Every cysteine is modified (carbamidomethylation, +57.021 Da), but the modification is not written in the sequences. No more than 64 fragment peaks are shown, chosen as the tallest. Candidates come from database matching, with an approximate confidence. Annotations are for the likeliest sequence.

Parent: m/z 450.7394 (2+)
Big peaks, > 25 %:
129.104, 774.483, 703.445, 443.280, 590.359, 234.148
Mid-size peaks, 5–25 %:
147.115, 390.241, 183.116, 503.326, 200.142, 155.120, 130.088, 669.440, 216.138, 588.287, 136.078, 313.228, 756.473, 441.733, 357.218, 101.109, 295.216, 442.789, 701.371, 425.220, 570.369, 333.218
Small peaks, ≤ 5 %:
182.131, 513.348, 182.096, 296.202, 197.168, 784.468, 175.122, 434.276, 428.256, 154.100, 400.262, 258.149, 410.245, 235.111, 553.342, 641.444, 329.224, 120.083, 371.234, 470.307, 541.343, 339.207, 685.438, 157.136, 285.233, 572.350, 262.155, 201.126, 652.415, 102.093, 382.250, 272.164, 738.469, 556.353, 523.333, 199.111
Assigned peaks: 136.078 = Imm-Y | 175.122 = y1 | 182.096 = b2-H2O | 262.155 = y2 | 425.220 = y3 | 441.733 = precursor-H2O 2+ | 588.287 = y4 | 701.371 = y5
Peptide: QAIYYSR
Conf.: good
PTMs: none
Elemental formula: C41H61N11O12
Precursor mass error: +15.7 ppm
Matched intensity: 7%
Bonds covered: 5 of 6
Measured neutral mass: 899.464 Da

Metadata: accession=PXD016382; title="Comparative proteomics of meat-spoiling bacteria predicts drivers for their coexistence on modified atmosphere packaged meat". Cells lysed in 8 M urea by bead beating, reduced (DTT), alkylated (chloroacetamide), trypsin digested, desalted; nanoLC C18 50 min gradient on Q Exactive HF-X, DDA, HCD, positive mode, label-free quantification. Digestion was done with trypsin. Peptides were fragmented with HCD and the spectra were recorded on Q Exactive HF-X.